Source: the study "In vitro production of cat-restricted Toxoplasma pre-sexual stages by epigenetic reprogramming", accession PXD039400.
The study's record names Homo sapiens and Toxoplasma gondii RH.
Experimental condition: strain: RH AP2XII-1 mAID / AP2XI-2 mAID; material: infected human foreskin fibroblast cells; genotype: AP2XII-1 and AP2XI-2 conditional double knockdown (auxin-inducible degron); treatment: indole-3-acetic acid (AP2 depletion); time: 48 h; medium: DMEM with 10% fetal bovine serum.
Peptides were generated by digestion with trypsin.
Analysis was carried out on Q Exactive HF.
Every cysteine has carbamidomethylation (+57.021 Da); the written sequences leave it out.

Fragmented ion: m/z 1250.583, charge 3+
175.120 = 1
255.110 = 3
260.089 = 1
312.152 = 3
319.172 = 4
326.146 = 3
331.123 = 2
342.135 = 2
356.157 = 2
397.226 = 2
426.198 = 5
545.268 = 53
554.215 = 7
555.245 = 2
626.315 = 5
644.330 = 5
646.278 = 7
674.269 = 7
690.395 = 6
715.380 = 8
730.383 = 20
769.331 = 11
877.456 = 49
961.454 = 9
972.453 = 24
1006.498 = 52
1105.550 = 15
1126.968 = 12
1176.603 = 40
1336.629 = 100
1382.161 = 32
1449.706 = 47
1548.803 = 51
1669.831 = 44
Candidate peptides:
1. GGASASGDASDLSPDVNEVDLDEVLCAVEFGKPESGR - 90%
Mods: only the fixed ones | Elemental formula: C155H245N43O63S | Monoisotopic mass: 3748.7010 Da | Matched intensity: 73% | Bond coverage: 12 of 36 | Protein: DNA mismatch repair protein, putative (BN1205_073500, B9QB13) | Protein positions: 8-44 | Taxon: Toxoplasma gondii
Explained peaks: 175.120 y(1), 319.172 y(3), 545.268 y(5), 730.383 y(7), 877.456 y(8), 1006.498 y(9), 1105.550 y(10), 1176.603 y(11), 1336.629 y(12), 1449.706 y(13), 1548.803 y(14), 674.269 b(9), 255.110 b(4)-H2O, 326.146 b(5)-H2O, 646.278 a(9), 260.089 internal-SGD, 331.123 internal-ASGD, 426.198 internal-PDVN